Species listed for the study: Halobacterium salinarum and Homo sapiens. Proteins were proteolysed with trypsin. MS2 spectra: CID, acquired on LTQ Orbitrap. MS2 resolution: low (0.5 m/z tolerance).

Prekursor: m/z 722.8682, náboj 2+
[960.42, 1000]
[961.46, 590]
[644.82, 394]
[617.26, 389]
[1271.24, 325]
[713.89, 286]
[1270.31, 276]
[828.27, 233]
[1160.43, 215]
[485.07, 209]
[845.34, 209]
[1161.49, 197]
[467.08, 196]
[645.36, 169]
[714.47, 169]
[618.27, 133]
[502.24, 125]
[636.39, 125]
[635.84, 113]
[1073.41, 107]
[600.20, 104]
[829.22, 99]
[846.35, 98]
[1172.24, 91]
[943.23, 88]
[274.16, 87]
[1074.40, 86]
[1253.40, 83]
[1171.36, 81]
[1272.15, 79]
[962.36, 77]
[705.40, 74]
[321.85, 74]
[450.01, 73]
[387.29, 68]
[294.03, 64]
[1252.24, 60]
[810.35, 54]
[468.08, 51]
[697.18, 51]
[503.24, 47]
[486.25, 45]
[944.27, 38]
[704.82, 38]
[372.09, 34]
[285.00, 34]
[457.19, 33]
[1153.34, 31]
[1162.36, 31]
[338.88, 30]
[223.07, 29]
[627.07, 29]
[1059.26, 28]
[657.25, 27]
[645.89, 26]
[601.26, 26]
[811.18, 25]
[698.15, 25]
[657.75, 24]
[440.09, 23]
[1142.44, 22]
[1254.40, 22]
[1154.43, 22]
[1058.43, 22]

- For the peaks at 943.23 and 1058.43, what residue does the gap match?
  That is a gap of 115.20, so it matches aspartate (D) (residue mass 115.03).

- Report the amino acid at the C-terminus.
  Arginine (R)

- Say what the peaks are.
  274.16 [y(2)+] | 387.29 [y(3)+] | 502.24 [y(4)+] | 617.26 [y(5)+] | 845.34 [y(7)+] | 960.42 [y(8)+] | 1073.41 [y(9)+] | 1160.43 [y(10)+] | 644.82 [y(11)++] | 285.00 [b(3)+] | 372.09 [b(4)+] | 485.07 [b(5)+] | 600.20 [b(6)+] | 828.27 [b(8)+] | 943.23 [b(9)+] | 1058.43 [b(10)+] | 1171.36 [b(11)+] | 1270.31 [b(12)+] | 1142.44 [y(10)-H2O+] | 635.84 [y(11)-H2O++] | 467.08 [b(5)-H2O+] | 697.18 [b(7)-H2O+] | 810.35 [b(8)-H2O+] | 1153.34 [b(11)-H2O+] | 1253.40 [b(12)-NH3+] | 457.19 [a(5)+] | 713.89 [parent-H2O++] | 486.25 [b(5)+ M+1] | 503.24 [y(4)+ M+1] | 601.26 [b(6)+ M+1] | 618.27 [y(5)+ M+1] | 829.22 [b(8)+ M+1] | 846.35 [y(7)+ M+1] | 944.27 [b(9)+ M+1] | 961.46 [y(8)+ M+1] | 1074.40 [y(9)+ M+1] | 1161.49 [y(10)+ M+1] | 1254.40 [b(12)-NH3+ M+1]

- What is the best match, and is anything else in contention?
  GVQSLDDIDDLVR, probability 99%

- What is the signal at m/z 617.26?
  Assignment for m/z 617.26: y(5)+, i.e. the last 5 residues (DDLVR), charge 1+.

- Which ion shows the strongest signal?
  It is y(8)+ at m/z 960.42: the last 8 residues (DDIDDLVR), charge 1+.

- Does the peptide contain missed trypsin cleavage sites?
  No, none.

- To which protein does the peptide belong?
  Glutamyl-tRNA(Gln) amidotransferase subunit E (gatE, Q9HQ32, Halobacterium salinarum), residues 242 to 254.